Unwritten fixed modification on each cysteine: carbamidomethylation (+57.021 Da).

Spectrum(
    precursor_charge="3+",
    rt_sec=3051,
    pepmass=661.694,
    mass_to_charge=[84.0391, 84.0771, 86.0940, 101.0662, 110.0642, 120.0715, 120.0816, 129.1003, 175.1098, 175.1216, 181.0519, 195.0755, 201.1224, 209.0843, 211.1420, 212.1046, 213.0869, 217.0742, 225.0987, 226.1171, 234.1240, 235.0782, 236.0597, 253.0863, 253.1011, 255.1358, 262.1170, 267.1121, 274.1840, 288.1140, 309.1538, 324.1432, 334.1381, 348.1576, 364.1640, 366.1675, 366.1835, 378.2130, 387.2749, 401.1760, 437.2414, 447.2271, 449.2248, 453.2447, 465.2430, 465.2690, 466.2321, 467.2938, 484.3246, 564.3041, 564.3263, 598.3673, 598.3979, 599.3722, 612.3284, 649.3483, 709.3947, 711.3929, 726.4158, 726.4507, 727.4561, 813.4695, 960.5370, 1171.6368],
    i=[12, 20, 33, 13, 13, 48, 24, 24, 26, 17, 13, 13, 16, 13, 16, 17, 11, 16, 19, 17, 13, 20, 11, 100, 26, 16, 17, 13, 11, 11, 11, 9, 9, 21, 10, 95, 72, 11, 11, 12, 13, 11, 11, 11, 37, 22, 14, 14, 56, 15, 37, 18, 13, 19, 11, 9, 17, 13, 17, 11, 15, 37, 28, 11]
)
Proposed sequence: DHLVVFTPNFSQNPLVR - very high
Modifications: none | Backbone bonds with an ion: 14 of 16 | Source protein: GTP cyclohydrolase-2 (ribA, O08315) | Precursor neutral mass: 1982.060 Da | Order taken from the database: D1-H2, P8-N9
Marked peaks:
m/z 86.0940: L/I immonium
m/z 120.0816: F immonium
m/z 175.1216: y1
m/z 211.1420: internal PL
m/z 212.1046: internal PN
m/z 225.0987: a2
m/z 234.1240: internal NF-28
m/z 235.0782: b2-18
m/z 253.0863: b2
m/z 262.1170: internal NF
m/z 274.1840: y2
m/z 348.1576: b3-18
m/z 366.1835: b3
m/z 387.2749: y3
m/z 447.2271: b4-18
m/z 453.2447: internal QNPL
m/z 465.2430: b4
m/z 467.2938: y4-17
m/z 484.3246: y4
m/z 564.3041: b5
m/z 598.3673: y5
m/z 709.3947: y6-17
m/z 711.3929: b6
m/z 726.4158: y6
m/z 813.4695: y7
m/z 960.5370: y8
m/z 1171.6368: y10

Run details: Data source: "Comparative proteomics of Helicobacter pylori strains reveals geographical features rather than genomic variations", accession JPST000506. Experimental condition: organism: Helicobacter pylori. Cleavage enzyme: trypsin.